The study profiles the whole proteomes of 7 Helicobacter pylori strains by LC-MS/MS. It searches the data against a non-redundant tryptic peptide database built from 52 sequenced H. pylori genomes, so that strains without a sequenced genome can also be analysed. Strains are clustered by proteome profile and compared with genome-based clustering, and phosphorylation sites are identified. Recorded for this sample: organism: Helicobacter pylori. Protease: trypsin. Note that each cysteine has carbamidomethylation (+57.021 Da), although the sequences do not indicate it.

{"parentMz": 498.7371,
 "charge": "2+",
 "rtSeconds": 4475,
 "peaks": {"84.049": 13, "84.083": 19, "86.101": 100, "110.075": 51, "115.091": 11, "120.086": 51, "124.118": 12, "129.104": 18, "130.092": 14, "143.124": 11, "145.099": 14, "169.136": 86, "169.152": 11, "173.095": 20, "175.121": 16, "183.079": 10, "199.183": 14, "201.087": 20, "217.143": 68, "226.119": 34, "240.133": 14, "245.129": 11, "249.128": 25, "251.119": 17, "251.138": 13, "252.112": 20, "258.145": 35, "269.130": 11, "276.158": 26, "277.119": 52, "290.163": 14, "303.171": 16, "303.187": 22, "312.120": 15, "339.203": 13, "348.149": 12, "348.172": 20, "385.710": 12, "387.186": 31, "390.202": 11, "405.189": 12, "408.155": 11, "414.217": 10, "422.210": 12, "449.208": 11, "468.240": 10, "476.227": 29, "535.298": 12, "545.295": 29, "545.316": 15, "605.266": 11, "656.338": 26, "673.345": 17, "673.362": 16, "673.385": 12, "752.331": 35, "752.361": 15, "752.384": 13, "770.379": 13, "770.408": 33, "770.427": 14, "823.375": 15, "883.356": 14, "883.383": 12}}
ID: IMFEAEEK
Probability: 90%
Precursor error: -3.7 ppm
Backbone bonds with an ion: 6 of 7
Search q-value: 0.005
Stretches of unproven order: E7-K8
Marked peaks:
b2: 245.129
y2-H2O: 258.145
y2: 276.158
y3-H2O: 387.186
y3: 405.189
y4: 476.227
y5: 605.266
y6: 752.361
y7: 883.383